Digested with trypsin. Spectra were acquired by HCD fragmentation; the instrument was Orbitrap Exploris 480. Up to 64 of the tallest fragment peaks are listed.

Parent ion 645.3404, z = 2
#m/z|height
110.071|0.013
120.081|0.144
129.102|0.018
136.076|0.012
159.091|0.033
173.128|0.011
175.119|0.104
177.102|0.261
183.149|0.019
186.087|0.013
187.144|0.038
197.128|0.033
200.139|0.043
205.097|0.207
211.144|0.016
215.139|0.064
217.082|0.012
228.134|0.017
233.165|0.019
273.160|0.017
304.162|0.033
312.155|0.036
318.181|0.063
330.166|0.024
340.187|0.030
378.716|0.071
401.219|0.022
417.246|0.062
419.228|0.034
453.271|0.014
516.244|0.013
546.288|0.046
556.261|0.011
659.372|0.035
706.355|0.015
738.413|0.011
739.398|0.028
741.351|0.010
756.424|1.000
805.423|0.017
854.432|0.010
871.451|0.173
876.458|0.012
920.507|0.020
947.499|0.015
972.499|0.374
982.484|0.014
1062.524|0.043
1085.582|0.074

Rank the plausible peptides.
GFITDPLEIER
Conf.: confident
Not ruled out: none in contention

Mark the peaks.
Imm-F = 120.081 | y(1)+ = 175.119 | a(2)+ = 177.102 | internal PL-CO = 183.149 | internal IT-CO = 187.144 | internal IT-H2O = 197.128 | b(2)+ = 205.097 | internal PL = 211.144 | internal IT = 215.139 | internal TD = 217.082 | y(2)+ = 304.162 | internal ITD-H2O = 312.155 | b(3)+ = 318.181 | internal ITD = 330.166 | internal PLE = 340.187 | y(6)++ = 378.716 | b(4)-H2O+ = 401.219 | y(3)+ = 417.246 | b(4)+ = 419.228 | internal PLEI = 453.271 | b(5)-H2O+ = 516.244 | y(4)+ = 546.288 | y(5)+ = 659.372 | y(6)-H2O+ = 738.413 | y(6)-NH3+ = 739.398 | y(6)+ = 756.424 | y(7)-NH3+ = 854.432 | y(7)+ = 871.451 | y(8)+ = 972.499 | y(9)+ = 1085.582

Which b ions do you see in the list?
b2, b3 and b4.